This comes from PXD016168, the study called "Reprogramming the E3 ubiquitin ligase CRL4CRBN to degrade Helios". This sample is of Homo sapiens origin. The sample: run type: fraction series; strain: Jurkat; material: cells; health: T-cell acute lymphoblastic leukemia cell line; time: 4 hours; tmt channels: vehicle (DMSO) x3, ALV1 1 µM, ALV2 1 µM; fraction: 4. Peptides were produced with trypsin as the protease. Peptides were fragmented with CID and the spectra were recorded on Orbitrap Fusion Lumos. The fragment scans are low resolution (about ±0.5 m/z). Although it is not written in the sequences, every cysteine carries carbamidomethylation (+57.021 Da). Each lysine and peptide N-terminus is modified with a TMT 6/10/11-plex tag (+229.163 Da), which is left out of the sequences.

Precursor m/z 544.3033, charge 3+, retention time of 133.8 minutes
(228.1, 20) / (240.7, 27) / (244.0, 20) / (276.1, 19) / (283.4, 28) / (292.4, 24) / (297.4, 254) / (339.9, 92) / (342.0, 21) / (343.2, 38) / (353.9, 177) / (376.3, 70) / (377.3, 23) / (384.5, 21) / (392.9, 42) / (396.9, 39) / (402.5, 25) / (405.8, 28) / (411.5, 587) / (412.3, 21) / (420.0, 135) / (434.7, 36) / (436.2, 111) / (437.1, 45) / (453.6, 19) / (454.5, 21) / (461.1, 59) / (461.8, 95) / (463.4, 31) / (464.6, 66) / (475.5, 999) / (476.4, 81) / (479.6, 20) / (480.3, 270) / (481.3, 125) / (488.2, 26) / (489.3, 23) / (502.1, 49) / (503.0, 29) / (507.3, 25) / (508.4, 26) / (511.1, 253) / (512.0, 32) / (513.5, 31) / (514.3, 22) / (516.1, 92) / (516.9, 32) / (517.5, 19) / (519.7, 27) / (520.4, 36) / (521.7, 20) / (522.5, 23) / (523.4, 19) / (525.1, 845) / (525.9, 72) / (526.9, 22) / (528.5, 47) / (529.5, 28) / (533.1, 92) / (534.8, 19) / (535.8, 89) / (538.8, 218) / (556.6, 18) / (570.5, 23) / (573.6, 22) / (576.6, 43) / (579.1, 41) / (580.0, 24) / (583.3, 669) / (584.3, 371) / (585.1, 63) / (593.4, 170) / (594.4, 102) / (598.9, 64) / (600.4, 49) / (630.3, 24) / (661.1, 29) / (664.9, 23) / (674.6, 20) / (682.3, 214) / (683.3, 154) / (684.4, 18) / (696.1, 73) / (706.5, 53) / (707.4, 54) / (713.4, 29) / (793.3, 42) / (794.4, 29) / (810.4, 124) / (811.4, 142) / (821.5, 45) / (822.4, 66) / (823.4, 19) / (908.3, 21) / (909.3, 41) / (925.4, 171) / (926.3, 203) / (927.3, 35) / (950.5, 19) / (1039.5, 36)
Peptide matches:
1. LHLLDQVFCTR 99%
Calculated monoisotopic mass: 1629.8864 Da; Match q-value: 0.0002; Species: Homo sapiens; Observed mass: 1629.888 Da
Ion assignments: 436.2 y3; 583.3 y4; 682.3 y5; 810.4 y6; 405.8 y6²⁺; 925.4 y7; 343.2 b1; 480.3 b2; 593.4 b3; 297.4 b3²⁺; 706.5 b4; 353.9 b4²⁺; 821.5 b5; 411.5 b5²⁺; 475.5 b6²⁺; 525.1 b7²⁺; 437.1 y3 13C